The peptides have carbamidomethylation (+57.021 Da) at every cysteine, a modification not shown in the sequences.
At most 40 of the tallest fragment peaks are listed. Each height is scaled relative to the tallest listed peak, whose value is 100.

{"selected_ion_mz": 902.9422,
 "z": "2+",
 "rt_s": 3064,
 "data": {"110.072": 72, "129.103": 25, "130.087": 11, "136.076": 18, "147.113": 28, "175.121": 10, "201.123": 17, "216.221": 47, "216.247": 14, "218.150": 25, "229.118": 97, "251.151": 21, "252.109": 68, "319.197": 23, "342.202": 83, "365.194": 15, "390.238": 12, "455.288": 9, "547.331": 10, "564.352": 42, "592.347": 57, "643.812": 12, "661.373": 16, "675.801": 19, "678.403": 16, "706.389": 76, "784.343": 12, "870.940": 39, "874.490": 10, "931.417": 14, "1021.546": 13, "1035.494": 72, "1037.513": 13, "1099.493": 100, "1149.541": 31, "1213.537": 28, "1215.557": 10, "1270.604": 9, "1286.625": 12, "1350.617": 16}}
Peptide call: VELLHNPAFCSM(ox)ATAK - 99%
Chemical formula: C78H125N21O24S2
Monoisotopic mass: 1803.8648 Da
Mass error: +2.8 ppm
Bond coverage: 11 of 15
Stretches of unproven order: V1-E2, P7-A8, C10-M12
Ion assignments:
y10: 1099.493
b2: 229.118
b3: 342.202
b6: 706.389
H immonium: 110.072
y10-CH4SO: 1035.494
internal HN: 252.109
b5: 592.347
a5: 564.352
prec-CH4SO++: 870.940
y11-CH4SO: 1149.541
y11: 1213.537
y1: 147.113
y2: 218.150
y1-H2O: 129.103
y3: 319.197
internal LH: 251.151
y12++: 675.801
a2: 201.123
internal LHN: 365.194
b9: 1021.546
y7: 784.343
y4: 390.238
y1-NH3: 130.087
b8: 874.490
b4: 455.288

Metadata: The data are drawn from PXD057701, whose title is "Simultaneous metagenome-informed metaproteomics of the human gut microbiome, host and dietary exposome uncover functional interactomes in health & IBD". The study's record names Homo sapiens and Mus musculus. Cleaved with trypsin. Ion dissociation was performed by HCD.